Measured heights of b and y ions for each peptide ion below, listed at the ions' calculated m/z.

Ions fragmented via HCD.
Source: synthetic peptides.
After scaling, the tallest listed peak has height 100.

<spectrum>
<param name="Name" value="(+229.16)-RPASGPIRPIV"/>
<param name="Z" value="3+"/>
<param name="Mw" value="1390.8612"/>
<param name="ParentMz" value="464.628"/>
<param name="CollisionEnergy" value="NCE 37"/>
<m_z>118.086 193.639 231.170 242.166 277.684 321.200 328.223 347.734 349.711 386.271 398.237 454.779 455.279 483.324 484.324 503.806 532.830 581.356 597.408 694.461 698.415 751.482 838.515 908.552 909.552 1006.604</m_z>
<int>18 18 8 2 6 8 16 24 100 14 37 57 37 2 18 4 10 4 20 35 6 31 25 6 8 18</int>
<label>"y1" "b1(2+)" "y2" "b2(2+)" "b3(2+)" "b4(2+)" "y3" "y6(2+)" "b5(2+)" "b1" "b6(2+)" "b7(2+)" "y9(2+)" "b2" "y4" "y10(2+)" "b8(2+)" "b9(2+)" "y5" "y6" "b5" "y7" "y8" "b7" "y9" "y10"</label>
</spectrum>

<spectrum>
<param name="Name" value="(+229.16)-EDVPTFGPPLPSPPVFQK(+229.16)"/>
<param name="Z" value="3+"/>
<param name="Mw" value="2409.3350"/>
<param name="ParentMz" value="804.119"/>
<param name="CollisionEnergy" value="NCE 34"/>
<m_z>359.213 376.276 424.266 472.792 474.240 504.334 564.834 573.308 651.403 718.429 750.471 771.409 847.524 918.477 944.577 975.498 1031.609 1128.661 1241.745 1282.688 1338.798 1466.773</m_z>
<int>2 12 10 100 18 11 8 35 20 16 4 16 19 16 38 48 7 47 3 9 3 4</int>
<label>"b1" "y1" "y5(2+)" "y6(2+)" "b2" "y2" "y8(2+)" "b3" "y3" "y11(2+)" "y4" "b5" "y5" "b6" "y6" "b7" "y7" "y8" "y9" "b10" "y10" "b12"</label>
</spectrum>

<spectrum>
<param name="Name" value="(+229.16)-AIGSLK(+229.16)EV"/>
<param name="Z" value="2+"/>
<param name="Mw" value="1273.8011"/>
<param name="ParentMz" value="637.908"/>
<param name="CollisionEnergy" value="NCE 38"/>
<m_z>301.207 414.291 471.313 514.847 558.345 579.368 604.387 671.429 717.471 804.503 861.524 974.608</m_z>
<int>100 57 22 33 30 60 30 25 15 13 71 53</int>
<label>"b1" "b2" "b3" "b6(2+)" "b4" "b7(2+)" "y3" "b5" "y4" "y5" "y6" "y7"</label>
</spectrum>

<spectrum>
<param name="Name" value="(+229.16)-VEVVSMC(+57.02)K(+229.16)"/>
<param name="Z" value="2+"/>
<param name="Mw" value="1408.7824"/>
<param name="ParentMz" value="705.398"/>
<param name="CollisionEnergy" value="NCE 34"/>
<m_z>329.239 376.276 458.281 536.306 557.350 656.418 667.347 743.450 754.379 853.447 874.491 952.516 1034.521 1081.558</m_z>
<int>67 33 100 42 88 66 28 32 82 54 11 32 7 45</int>
<label>"b1" "y1" "b2" "y2" "b3" "b4" "y3" "b5" "y4" "y5" "b6" "y6" "b7" "y7"</label>
</spectrum>

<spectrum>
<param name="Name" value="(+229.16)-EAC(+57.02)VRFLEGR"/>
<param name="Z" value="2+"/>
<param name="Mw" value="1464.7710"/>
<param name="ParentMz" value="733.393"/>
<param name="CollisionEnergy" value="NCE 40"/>
<m_z>175.119 232.140 359.213 361.183 423.229 430.250 474.267 553.305 554.290 590.281 617.826 621.336 646.337 689.349 845.450 1105.603 1107.573 1234.645</m_z>
<int>60 100 43 5 17 23 11 4 28 42 16 22 13 20 5 3 6 16</int>
<label>"y1" "y2" "b1" "y3" "b5(2+)" "b2" "y4" "b7(2+)" "y9(2+)" "b3" "b8(2+)" "y5" "b9(2+)" "b4" "b5" "b7" "y9" "b8"</label>
</spectrum>

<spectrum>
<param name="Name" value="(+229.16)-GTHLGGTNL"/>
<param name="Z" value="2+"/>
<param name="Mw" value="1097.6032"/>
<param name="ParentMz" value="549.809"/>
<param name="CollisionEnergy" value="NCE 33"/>
<m_z>132.102 246.145 287.192 319.695 347.193 348.206 376.716 388.239 427.240 484.262 525.298 574.320 638.382 695.404 711.378 752.425 853.473 967.516</m_z>
<int>2 19 1 20 5 33 47 10 46 100 89 6 41 18 1 13 9 2</int>
<label>"y1" "y2" "b1" "b4(2+)" "y3" "b5(2+)" "b6(2+)" "b2" "b7(2+)" "b8(2+)" "b3" "y6" "b4" "b5" "y7" "b6" "b7" "b8"</label>
</spectrum>

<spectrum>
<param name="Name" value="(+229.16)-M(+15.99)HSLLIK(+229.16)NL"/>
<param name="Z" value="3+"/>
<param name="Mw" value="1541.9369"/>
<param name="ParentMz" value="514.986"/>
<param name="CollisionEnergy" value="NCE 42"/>
<m_z>132.102 246.145 257.636 301.152 357.694 377.206 414.236 514.265 515.347 601.297 603.403 714.381 716.487 827.465 829.571 942.655</m_z>
<int>5 12 65 100 19 19 5 32 11 33 67 15 35 4 20 3</int>
<label>"y1" "y2" "b2(2+)" "b3(2+)" "b4(2+)" "b1" "b5(2+)" "b2" "y7(2+)" "b3" "y3" "b4" "y4" "b5" "y5" "y6"</label>
</spectrum>